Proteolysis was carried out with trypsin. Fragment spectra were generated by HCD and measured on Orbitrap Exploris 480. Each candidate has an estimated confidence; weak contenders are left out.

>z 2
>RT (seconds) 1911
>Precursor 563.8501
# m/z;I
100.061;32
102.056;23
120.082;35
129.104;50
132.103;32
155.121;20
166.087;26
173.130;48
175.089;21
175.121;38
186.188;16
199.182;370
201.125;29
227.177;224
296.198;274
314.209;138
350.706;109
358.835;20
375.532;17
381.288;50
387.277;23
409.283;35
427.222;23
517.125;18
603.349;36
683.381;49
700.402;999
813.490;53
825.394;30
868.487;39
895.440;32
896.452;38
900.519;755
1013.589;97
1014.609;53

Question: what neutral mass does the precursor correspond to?
Computed: 1125.686 Da. Method: (m/z − 1.00728) × 2.

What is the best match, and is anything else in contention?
{"ILSIPSELVR": "confident, 99%"}

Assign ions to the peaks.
{"102.056": "imm. E", "173.130": "internal LS-CO", "175.121": "y1", "199.182": "a2", "201.125": "internal LS", "227.177": "b2", "296.198": "b3-H2O", "314.209": "b3", "350.706": "y6++", "387.277": "y3", "409.283": "b4-H2O", "427.222": "internal IPSE", "603.349": "y5", "683.381": "y6-NH3", "700.402": "y6", "813.490": "y7", "900.519": "y8"}

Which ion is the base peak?
m/z 700.402 is labelled y6, which refers to the last 6 residues (PSELVR), charge 1+.

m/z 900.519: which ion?
What appears at m/z 900.519 is y8, namely the last 8 residues (SIPSELVR), charge 1+.